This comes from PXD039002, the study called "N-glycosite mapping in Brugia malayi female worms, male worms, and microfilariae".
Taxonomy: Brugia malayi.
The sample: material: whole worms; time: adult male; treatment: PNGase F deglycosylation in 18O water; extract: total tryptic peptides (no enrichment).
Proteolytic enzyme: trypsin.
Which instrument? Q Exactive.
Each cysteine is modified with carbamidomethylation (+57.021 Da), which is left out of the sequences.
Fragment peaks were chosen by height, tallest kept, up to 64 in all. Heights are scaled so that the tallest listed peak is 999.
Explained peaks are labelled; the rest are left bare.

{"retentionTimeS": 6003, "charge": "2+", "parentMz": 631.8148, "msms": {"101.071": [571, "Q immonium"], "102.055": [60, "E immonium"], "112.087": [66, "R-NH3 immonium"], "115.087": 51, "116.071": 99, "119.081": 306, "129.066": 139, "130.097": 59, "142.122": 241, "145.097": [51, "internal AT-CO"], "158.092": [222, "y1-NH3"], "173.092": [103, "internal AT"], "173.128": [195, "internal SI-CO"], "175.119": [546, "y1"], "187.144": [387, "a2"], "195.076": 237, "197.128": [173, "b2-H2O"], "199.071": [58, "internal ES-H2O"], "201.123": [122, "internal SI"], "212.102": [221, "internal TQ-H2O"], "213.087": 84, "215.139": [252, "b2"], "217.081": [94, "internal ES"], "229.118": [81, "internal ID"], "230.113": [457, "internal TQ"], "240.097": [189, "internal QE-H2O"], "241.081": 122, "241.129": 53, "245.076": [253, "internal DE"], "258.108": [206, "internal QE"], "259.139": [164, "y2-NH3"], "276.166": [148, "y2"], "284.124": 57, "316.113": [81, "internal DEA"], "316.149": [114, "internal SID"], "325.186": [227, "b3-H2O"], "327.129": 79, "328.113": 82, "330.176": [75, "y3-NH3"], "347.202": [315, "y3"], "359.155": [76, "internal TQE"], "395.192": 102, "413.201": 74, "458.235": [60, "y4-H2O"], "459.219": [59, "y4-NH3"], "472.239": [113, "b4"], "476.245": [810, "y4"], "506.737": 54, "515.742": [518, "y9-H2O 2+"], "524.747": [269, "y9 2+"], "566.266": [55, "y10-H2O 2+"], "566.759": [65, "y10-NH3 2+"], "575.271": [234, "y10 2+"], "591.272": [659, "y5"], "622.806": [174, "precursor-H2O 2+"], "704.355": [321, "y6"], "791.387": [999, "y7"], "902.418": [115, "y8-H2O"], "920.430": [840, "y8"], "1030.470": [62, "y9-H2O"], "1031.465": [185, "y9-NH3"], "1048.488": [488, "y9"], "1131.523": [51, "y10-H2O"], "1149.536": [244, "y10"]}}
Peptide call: ITQESIDEATR
Reliability: 0.99
Modifications: none
Intensity explained: 87%
Bonds covered: 10 of 10
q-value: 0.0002
Measured neutral mass: 1261.615 Da
Order not fixed by the main ion series: none